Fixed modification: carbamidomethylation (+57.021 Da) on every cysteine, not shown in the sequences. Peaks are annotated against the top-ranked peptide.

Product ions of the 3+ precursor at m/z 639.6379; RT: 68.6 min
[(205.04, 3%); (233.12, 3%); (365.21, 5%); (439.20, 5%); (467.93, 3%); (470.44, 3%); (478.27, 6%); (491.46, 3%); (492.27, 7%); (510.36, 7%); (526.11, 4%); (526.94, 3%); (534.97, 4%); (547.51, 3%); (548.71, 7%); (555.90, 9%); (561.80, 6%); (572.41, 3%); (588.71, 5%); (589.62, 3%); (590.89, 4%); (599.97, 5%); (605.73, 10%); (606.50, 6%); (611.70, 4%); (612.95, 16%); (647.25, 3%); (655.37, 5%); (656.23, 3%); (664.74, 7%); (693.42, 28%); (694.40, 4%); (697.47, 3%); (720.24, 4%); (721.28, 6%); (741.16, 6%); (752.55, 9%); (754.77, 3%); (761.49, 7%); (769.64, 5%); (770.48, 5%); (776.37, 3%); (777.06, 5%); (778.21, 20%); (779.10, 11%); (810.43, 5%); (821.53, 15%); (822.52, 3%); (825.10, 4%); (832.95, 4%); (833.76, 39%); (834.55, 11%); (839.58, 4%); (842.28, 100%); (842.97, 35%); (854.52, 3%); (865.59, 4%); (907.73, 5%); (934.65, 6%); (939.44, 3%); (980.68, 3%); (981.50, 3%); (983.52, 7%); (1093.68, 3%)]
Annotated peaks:
  365.21 y3 +SMK
  478.27 y4 +L
  693.42 y6 +SQ
  821.53 y7 +Q
  934.65 y8 +L
  467.93 y8(2+)
  842.97 y14(2+)
  233.12 b2 +TM
  854.52 b7
  983.52 b8 +E
  612.95 b10(2+) +LQ
  694.40 y6 isotope
  822.52 y7 isotope
What it could be:
* TMQNLEIELQSQLSMK plus an aluminium ion in place of three protons (+23.958 Da), site not determined	highly likely, 90%
Measured neutral mass: 1915.892 Da

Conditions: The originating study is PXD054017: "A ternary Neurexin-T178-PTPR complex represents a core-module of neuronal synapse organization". Organisms in this study: Mus musculus and Rattus norvegicus. Sample conditions: material: brain membrane fraction; genotype: HA-NLGN1 knock-in; treatment: affinity purification with anti-HA-NLGN1; method: Orbitrap Elite, CID top10. Cleavage enzyme: trypsin. MS2 resolution: low (0.5 m/z tolerance).